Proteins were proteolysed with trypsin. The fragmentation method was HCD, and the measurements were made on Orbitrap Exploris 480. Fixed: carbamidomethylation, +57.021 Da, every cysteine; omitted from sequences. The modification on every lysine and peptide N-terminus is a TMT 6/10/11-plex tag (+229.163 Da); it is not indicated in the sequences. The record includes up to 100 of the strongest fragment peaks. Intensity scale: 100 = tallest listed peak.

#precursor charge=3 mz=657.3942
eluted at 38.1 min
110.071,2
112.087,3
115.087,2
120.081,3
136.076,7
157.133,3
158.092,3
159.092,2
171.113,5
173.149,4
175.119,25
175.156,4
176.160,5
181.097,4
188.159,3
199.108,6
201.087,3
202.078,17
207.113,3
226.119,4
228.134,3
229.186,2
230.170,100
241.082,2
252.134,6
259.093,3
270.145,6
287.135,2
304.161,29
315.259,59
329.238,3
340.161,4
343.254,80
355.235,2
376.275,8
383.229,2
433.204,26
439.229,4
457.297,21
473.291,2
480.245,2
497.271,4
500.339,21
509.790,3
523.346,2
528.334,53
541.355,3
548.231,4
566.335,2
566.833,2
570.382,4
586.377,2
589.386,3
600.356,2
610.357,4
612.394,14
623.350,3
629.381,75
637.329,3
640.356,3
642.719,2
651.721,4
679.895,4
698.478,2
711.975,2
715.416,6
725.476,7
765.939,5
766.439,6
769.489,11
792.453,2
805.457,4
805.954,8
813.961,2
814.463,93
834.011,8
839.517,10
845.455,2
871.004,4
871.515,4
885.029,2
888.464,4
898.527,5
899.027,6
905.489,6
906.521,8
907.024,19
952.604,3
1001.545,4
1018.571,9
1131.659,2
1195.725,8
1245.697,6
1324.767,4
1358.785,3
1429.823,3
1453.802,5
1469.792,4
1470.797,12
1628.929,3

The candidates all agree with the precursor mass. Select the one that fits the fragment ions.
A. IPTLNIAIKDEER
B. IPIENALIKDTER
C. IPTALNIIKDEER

C. The number of matched b and y ions is 18 for A, 7 for B and 27 for C.

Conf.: confident
Identified fragments: 230.170 -> intact tag, 814.463 -> y12++, 343.254 -> b1, 315.259 -> a1, 304.161 -> y2, 433.204 -> y3, 175.119 -> y1, 612.394 -> b4, 769.489 -> b10++, 839.517 -> b6, 1018.571 -> y6, 805.954 -> y12-NH3++, 834.011 -> b11++, 725.476 -> b5, 1245.697 -> y8, 899.027 -> b12++ iso1, 766.439 -> y11++ iso1, 905.489 -> y5, 199.108 -> int PT, 715.416 -> y10++, 252.134 -> int PTA-H2O, 270.145 -> int PTA, 171.113 -> int PT-CO, 765.939 -> y11++, 898.527 -> b12++, 548.231 -> y4, 651.721 -> precursor-NH3+++, 497.271 -> int PTALN, 1001.545 -> y6-NH3, 610.357 -> int PTALNI, 679.895 -> y9++, 181.097 -> int PT-H2O, 888.464 -> y5-NH3, 805.457 -> y12-H2O++, 158.092 -> y1-NH3, 952.604 -> b7, 509.790 -> y6++, 541.355 -> b3, 623.350 -> y8++, 228.134 -> int LN, 1429.823 -> y10, 259.093 -> int EE, 1358.785 -> y9, 112.087 -> R-NH3 immonium, 1131.659 -> y7, 566.833 -> y7++ iso1, 523.346 -> b3-H2O, 566.335 -> y7++, 241.082 -> int EE-H2O, 711.975 -> b9++, 586.377 -> int IKD, 473.291 -> int KD, 698.478 -> int NIIK, 383.229 -> int PTAL, 287.135 -> y2-NH3